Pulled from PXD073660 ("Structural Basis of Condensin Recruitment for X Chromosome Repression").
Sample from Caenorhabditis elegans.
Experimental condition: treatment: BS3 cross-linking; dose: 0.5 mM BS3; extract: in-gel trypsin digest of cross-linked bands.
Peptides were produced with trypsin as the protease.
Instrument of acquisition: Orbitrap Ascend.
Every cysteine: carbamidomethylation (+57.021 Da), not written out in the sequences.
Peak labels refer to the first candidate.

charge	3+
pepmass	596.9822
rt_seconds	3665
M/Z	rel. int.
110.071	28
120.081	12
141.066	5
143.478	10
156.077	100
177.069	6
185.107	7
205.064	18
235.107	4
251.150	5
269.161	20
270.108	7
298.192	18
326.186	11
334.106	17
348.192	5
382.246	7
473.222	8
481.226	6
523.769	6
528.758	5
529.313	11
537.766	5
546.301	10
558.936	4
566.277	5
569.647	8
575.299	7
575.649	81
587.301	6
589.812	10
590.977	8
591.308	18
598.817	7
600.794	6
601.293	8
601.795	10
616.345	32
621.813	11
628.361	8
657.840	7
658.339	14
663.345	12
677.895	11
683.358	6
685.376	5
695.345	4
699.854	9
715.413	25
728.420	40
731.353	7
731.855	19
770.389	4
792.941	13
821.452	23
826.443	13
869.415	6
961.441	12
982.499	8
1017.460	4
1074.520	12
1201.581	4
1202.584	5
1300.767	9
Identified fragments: y1 (156.077) | y2 (269.161) | y3 (382.246) | y4 (529.313) | y5 (616.345) | y6 (715.413) | y11++ (628.361) | y12++ (677.895) | y13++ (728.420) | y14++ (792.941) | y15++ (821.452) | b2 (205.064) | b3 (334.106) | b9 (961.441) | b9++ (481.226) | b10 (1074.520) | b10++ (537.766) | b11++ (587.301) | y2-H2O (251.150) | b2-CH4SO (141.066) | b3-CH4SO (270.108) | b10-H2O++ (528.758) | b12-H2O++ (621.813) | b13-H2O++ (695.345) | a2 (177.069) | prec-CH4SO+++ (575.649) | prec-H2O+++ (590.977) | prec-NH3+++ (591.308) | SF internal (235.107) | SFL internal (348.192) | immonium H (110.071) | immonium F (120.081)
What it could be:
- M(+15.99)GETVRPSSIVSFLLH [secure, 99%]
PTMs: oxidation on M1
Formula: C79H129N21O24S
From protein: Condensin complex subunit dpy-26 (dpy-26, G5EGE9)
Protein positions: 1143-1158
Neutral mass: 1787.925 Da
Termini: one end was not made by the enzyme
Order not fixed by the main ion series: R6-S9